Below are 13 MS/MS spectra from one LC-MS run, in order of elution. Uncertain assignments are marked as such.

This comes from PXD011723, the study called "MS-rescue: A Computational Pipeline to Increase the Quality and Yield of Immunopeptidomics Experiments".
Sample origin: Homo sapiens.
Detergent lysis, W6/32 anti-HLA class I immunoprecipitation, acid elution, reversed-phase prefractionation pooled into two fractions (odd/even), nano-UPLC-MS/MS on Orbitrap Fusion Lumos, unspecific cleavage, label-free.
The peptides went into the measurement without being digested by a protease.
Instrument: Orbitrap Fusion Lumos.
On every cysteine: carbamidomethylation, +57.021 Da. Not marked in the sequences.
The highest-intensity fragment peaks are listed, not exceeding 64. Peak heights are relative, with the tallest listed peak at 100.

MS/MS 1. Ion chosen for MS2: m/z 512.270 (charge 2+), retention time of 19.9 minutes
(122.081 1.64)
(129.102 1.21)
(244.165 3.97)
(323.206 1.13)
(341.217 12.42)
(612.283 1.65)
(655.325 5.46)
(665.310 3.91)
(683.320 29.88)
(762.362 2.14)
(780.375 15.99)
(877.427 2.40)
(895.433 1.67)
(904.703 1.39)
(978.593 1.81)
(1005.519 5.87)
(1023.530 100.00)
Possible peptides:
* GSRHSSAPPK [0.90]
Peak assignments:
129.102  y1-H2O
244.165  y2
323.206  y3-H2O
341.217  y3
612.283  b6
655.325  a7
665.310  b7-H2O
683.320  b7
762.362  b8-H2O
780.375  b8
877.427  b9
1023.530  precursor

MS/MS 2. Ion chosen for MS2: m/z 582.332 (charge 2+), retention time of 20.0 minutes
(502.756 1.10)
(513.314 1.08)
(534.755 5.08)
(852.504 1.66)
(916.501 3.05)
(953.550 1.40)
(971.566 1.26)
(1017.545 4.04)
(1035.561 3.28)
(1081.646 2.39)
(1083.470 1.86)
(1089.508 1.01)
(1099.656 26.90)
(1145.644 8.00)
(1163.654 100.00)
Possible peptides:
* KLRDQM(+15.99)KTK [0.90]
Peak assignments:
513.314  b4
852.504  b7-CH4SO
916.501  b7
953.550  b8-CH4SO
971.566  y8-CH4SO
1017.545  b8
1035.561  y8
1163.654  precursor

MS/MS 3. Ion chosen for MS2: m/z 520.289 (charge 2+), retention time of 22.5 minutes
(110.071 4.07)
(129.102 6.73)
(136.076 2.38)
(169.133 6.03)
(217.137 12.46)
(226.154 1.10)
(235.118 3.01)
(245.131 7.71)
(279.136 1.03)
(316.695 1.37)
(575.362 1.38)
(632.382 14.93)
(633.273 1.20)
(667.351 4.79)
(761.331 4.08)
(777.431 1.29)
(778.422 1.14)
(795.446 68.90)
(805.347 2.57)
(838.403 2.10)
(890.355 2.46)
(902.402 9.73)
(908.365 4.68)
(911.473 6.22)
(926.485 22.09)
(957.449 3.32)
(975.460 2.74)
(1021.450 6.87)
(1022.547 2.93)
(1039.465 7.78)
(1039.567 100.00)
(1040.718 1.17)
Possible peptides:
* LMYGGSKRK [0.99]
Peak assignments:
129.102  y1-H2O
136.076  Y immonium
217.137  a2
245.131  b2
316.695  y6++
575.362  y5
632.382  y6
777.431  y7-H2O
778.422  y7-NH3
795.446  y7
926.485  y8
1039.567  precursor
Another precursor seems to contribute: HPSSSHQM(+15.99)L/2 at m/z 520.23, with b2 235.118, y2 279.136, b6 633.273, b7 761.331, y7 805.347, y8 902.402, b8 908.365

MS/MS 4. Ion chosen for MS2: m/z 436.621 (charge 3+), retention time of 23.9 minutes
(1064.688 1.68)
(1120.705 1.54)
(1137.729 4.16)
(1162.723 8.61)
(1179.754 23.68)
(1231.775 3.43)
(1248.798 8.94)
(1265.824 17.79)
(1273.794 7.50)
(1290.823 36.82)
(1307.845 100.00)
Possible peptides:
* RLRGVRAVRPK [0.60]
Peak assignments:
1064.688  b9
1307.845  precursor

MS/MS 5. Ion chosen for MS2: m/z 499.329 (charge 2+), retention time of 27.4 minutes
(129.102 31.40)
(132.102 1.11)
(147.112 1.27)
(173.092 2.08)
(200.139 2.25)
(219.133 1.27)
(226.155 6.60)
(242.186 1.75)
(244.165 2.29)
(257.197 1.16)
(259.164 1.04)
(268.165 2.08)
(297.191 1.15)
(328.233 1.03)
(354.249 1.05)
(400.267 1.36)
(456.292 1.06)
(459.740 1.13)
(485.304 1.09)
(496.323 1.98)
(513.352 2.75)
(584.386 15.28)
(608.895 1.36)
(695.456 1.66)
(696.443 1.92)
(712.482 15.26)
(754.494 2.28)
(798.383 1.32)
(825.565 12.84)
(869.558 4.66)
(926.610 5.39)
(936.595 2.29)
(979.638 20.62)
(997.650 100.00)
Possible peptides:
* ATLKALRPK [0.99]
Peak assignments:
129.102  y1-H2O
147.112  y1
173.092  b2
226.155  y2-H2O
244.165  y2
268.165  b3-H2O
400.267  y3
485.304  b5
496.323  y4-NH3
513.352  y4
584.386  y5
695.456  y6-NH3
712.482  y6
754.494  b7
825.565  y7
926.610  y8
997.650  precursor

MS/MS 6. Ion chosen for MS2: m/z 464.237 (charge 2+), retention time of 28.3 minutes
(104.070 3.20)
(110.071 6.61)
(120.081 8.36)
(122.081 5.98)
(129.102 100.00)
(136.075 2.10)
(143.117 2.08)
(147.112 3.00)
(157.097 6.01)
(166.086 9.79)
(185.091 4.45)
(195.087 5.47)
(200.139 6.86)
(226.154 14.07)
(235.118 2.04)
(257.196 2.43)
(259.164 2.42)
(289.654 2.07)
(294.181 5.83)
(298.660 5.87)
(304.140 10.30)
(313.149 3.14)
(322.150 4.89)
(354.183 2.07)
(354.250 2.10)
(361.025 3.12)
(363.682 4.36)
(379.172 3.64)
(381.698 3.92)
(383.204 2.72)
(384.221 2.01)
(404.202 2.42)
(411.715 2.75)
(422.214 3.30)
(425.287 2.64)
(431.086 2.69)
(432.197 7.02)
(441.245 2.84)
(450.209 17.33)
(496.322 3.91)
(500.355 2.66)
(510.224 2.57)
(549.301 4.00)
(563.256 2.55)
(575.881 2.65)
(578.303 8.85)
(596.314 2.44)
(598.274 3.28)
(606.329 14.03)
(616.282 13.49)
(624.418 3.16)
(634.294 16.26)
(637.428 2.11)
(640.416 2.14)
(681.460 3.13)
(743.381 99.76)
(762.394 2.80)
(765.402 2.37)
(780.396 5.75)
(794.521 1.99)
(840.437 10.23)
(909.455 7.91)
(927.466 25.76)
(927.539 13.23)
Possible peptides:
* SPHGPSAKF [0.99]
Peak assignments:
110.071  H immonium
120.081  F immonium
157.097  a2
166.086  y1
185.091  b2
195.087  int(HG)
200.139  int(AK)
235.118  int(PH)
294.181  y2
304.140  b3-H2O
313.149  int(GPSA)
322.150  b3
363.682  y7-NH3++
379.172  b4
381.698  b8++
384.221  int(PSAK)
411.715  y8-H2O++
549.301  y5
563.256  b6
606.329  y6
616.282  b7-H2O
634.294  b7
743.381  y7
762.394  b8
840.437  y8
927.466  precursor

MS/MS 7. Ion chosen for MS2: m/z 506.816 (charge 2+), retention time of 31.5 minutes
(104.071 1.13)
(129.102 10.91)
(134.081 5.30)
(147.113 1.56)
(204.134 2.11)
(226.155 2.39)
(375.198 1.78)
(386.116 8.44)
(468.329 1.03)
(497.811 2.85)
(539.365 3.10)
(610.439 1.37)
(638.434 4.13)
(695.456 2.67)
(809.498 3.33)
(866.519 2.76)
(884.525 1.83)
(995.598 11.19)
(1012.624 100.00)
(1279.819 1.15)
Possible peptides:
* RVLVAVGNGK [0.90]
Peak assignments:
129.102  y1-H2O
147.113  y1
204.134  y2
375.198  y4
468.329  b4
497.811  precursor-H2O++
539.365  b5
610.439  a6
638.434  b6
695.456  b7
809.498  b8
866.519  b9
1012.624  precursor

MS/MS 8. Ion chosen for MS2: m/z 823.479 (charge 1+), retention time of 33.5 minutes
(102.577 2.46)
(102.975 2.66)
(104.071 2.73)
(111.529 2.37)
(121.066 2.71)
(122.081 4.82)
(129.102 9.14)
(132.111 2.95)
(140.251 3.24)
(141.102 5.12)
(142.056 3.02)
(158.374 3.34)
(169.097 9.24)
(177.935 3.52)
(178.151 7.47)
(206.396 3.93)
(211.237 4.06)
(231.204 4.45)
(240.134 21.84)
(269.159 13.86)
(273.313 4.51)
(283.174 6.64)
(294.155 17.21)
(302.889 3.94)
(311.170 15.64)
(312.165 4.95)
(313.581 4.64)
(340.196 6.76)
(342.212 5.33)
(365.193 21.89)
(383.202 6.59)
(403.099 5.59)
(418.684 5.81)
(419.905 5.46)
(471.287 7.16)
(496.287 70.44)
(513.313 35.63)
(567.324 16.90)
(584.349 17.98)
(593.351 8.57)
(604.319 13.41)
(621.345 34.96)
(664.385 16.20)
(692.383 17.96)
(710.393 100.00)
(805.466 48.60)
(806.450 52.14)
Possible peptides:
* APAAPGRAL [0.95]
Peak assignments:
141.102  a2
169.097  b2
240.134  b3
283.174  a4
311.170  b4
496.287  y5-NH3
513.313  y5
567.324  y6-NH3
584.349  y6
593.351  a7
604.319  b7-NH3
621.345  b7
664.385  a8
692.383  b8
805.466  precursor-H2O
806.450  precursor-NH3

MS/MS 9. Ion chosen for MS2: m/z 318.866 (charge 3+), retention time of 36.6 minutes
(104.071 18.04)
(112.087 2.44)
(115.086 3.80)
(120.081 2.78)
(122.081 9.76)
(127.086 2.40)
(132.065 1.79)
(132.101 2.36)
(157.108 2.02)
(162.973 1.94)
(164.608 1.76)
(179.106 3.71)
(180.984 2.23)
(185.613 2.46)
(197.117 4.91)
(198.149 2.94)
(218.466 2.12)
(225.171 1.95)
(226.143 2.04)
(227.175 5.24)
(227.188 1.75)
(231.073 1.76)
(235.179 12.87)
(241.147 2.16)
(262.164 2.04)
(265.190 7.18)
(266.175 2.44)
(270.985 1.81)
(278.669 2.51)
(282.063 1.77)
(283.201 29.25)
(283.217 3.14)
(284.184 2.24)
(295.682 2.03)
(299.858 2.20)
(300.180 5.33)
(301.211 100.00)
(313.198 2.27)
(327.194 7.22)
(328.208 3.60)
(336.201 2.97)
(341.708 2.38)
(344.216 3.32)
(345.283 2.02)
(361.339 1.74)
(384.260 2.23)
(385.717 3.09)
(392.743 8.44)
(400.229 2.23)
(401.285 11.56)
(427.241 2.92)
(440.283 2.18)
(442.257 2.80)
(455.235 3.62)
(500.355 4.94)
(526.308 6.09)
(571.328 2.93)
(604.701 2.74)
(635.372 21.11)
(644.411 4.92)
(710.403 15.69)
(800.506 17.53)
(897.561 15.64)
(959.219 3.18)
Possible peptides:
* GPRGSVRLL [0.99]
Peak assignments:
112.087  R-NH3 immonium
127.086  a2
132.101  y1
227.175  y2-H2O
299.858  y8+++
384.260  y3-NH3
401.285  y3
427.241  a5
440.283  y8-H2O++
455.235  b5
500.355  y4
644.411  y6
710.403  b7
800.506  y7
897.561  y8

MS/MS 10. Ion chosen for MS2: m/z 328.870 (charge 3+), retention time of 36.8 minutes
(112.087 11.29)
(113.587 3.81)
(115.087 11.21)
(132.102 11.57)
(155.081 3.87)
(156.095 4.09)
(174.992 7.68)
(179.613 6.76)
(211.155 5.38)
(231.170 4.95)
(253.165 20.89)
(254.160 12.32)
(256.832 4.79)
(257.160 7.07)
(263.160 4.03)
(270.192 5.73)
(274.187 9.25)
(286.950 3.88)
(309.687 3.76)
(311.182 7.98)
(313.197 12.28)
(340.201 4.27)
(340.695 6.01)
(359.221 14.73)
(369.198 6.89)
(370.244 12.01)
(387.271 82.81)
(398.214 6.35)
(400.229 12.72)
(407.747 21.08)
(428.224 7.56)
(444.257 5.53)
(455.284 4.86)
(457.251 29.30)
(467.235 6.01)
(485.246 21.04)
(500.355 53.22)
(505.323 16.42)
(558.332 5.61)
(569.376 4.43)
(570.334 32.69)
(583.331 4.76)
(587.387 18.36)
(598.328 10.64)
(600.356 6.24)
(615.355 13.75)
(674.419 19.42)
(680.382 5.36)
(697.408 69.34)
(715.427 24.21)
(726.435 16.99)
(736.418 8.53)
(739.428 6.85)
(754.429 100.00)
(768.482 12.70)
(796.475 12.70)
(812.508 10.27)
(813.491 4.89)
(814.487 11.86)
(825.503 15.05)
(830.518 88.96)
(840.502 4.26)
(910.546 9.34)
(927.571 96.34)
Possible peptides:
* GPRSSLRVL [0.99]
Peak assignments:
112.087  R-NH3 immonium
132.102  y1
155.081  b2
156.095  b3++
231.170  y2
254.160  int(PR)
270.192  int(LR)
311.182  b3
370.244  y3-NH3
387.271  y3
398.214  b4
428.224  int(PRSS)
444.257  int(RSSL)
455.284  y8-H2O++
457.251  a5
467.235  b5-H2O
485.246  b5
500.355  y4
569.376  y5-H2O
570.334  a6
587.387  y5
598.328  b6
674.419  y6
697.408  int(PRSSLR)
726.435  a7
736.418  b7-H2O
754.429  b7
812.508  y7-H2O
813.491  y7-NH3
830.518  y7
910.546  y8-NH3
927.571  y8

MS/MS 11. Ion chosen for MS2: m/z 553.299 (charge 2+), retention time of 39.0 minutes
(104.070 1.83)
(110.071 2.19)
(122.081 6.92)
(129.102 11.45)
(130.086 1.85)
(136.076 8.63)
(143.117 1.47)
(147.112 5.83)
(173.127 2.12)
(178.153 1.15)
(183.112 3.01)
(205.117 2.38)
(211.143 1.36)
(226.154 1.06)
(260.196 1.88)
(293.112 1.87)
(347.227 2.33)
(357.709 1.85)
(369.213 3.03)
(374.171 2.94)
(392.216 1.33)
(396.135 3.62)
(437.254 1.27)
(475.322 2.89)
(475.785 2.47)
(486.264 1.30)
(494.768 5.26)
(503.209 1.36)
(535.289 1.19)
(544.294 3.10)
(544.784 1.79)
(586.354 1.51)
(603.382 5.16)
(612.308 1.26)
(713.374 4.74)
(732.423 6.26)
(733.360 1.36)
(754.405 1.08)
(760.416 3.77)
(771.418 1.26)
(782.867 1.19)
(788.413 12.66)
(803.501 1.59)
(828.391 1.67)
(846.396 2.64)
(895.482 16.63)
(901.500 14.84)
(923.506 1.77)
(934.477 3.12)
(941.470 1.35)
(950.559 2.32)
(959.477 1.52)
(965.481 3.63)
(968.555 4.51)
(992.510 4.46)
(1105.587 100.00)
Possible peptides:
* (-17.03)-QVYEQKSLK [0.99]
Peak assignments:
129.102  y1-H2O
130.086  y1-NH3
136.076  Y immonium
147.112  y1
183.112  a2
260.196  y2
347.227  y3
357.709  y6-H2O++
374.171  b3
475.322  y4
503.209  b4
544.294  precursor-H2O++
544.784  precursor-NH3++
586.354  y5-NH3
603.382  y5
732.423  y6
828.391  b7-H2O
846.396  b7
895.482  y7
941.470  b8-H2O
959.477  b8
1105.587  precursor

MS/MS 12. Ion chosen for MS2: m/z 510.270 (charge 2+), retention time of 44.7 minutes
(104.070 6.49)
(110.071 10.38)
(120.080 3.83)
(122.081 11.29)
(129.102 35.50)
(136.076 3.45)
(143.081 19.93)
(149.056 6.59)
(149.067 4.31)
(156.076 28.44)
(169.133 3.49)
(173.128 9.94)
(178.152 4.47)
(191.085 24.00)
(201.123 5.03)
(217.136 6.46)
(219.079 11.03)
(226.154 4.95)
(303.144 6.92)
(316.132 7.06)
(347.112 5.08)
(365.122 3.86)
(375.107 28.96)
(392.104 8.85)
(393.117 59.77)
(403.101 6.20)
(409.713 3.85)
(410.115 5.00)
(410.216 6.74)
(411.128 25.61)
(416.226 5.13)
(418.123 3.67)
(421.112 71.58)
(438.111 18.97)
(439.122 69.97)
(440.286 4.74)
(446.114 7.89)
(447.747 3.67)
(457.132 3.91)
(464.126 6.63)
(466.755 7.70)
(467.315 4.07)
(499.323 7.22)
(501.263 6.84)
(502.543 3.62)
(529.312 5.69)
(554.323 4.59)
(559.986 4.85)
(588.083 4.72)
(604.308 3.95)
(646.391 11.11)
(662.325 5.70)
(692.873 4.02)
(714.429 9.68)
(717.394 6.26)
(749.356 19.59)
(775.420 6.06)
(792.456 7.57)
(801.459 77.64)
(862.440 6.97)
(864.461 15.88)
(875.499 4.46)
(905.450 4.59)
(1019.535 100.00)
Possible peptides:
* SMSGKILFH [0.99]
Peak assignments:
110.071  H immonium
120.080  F immonium
156.076  y1
191.085  a2
219.079  b2
303.144  y2
416.226  y3
466.755  y8++
501.263  precursor-H2O++
529.312  y4
604.308  b6
714.429  y6
717.394  b7
801.459  y7
864.461  b8
1019.535  precursor

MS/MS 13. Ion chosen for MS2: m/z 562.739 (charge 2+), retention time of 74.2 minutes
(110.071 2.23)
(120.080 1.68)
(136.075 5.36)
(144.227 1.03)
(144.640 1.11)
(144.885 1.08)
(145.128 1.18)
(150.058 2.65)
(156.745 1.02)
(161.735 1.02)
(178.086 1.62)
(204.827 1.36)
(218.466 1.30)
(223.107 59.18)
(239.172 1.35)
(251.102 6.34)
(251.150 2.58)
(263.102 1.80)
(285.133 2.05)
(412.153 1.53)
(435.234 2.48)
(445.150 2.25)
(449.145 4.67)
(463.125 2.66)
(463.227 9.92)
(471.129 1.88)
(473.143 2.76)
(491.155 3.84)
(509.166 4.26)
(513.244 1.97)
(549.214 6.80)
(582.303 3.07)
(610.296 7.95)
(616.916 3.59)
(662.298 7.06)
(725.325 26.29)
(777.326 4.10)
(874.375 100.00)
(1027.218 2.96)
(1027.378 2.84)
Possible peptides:
* SYPDIHFDM [0.99]
Peak assignments:
110.071  H immonium
120.080  F immonium
136.075  Y immonium
150.058  y1
223.107  a2
251.102  b2
251.150  int(IH)
263.102  int(FD)
285.133  int(HF)
412.153  y3
463.227  int(PDIH)
513.244  int(DIHF)
549.214  y4
610.296  int(PDIHF)
662.298  y5
725.325  int(PDIHFD)
777.326  y6
874.375  y7